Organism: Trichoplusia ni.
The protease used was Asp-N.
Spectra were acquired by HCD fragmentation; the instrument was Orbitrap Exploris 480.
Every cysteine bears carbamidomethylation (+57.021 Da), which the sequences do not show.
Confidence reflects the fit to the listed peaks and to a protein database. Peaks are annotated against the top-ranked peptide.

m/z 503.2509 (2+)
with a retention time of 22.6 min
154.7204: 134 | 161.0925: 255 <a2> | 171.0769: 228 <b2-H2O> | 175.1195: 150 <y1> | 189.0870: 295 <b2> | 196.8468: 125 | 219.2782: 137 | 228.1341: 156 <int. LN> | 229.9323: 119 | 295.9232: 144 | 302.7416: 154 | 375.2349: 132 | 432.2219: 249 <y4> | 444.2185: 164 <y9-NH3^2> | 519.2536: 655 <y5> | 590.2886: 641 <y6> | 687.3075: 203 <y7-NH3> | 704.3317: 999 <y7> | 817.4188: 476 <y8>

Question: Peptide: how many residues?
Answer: 10 amino acid residues.

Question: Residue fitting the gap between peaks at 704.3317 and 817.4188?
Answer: The two peaks differ by 113.0871; this matches leucine or isoleucine (L/I), residue mass 113.0841.

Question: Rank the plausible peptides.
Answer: TSLNASGAER, firm